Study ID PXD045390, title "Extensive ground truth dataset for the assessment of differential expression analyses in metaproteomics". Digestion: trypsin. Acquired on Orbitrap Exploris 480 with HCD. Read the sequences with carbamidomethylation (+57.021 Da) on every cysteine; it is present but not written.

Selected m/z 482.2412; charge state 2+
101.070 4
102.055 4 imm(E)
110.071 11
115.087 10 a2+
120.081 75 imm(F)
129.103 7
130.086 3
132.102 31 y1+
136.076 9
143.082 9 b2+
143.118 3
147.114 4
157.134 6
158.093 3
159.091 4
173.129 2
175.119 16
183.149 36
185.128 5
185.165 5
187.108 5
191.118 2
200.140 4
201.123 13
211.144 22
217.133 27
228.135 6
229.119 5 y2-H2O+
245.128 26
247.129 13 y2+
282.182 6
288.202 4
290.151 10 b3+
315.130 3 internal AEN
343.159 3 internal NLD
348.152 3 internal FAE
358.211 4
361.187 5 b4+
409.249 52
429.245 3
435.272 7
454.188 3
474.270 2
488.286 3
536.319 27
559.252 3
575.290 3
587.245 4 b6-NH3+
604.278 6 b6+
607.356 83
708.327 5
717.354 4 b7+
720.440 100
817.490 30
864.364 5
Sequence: AAFAENLDI - very high, 99%
Modified residues: none
Elemental formula: C43H66N10O15
Error: -3.2 ppm
Matched intensity: 25%
Bond coverage: 6 of 8
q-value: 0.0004
Probably co-isolated: FPLATFLR, charge 2, m/z 482.78; its peaks: 175.119 -> y1+; 245.128 -> b2+; 288.202 -> y2+; 358.211 -> b3+; 435.272 -> y3+; 536.319 -> y4+; 607.356 -> y5+; 720.440 -> y6+; 817.490 -> y7+